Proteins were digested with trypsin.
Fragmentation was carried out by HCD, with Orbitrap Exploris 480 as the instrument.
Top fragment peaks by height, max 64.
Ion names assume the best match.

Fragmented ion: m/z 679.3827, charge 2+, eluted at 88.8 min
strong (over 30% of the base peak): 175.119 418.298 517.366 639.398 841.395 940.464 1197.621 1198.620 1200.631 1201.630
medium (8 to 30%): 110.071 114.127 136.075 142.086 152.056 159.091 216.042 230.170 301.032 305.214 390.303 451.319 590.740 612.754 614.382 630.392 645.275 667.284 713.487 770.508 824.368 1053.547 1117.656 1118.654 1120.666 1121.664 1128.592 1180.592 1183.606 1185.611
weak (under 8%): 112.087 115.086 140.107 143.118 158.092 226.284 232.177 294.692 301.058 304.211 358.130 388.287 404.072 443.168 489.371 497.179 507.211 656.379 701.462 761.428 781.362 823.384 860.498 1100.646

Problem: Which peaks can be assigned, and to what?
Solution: y1 = 175.119, y5 = 645.275, y7 = 841.395, y8 = 940.464, b1 = 418.298, b2 = 517.366, b4 = 713.487, b5 = 770.508, y1-17 = 158.092, y7-17 = 824.368, a1 = 390.303, a2 = 489.371, p-98^2+ = 630.392, int PVGY(ph) = 497.179, int PVGY(ph)GI = 667.284, Imm-R-17 = 112.087, Imm-Y = 136.075, Imm-Y(ph) = 216.042, whole tag = 305.214

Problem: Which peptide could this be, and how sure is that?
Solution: (tmtpro)-LVPVGY(ph)GIR
Match confidence: 99%
Other possibilities: none found

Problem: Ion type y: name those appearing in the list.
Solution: y1, y5, y7 and y8.

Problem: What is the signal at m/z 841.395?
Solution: It is y7 at m/z 841.395: the last 7 residues (PVGYGIR), charge 1+.

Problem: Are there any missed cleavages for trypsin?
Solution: None.

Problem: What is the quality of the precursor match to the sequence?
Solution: Calculation gives m/z 679.3818, hence an error of +1.3 ppm.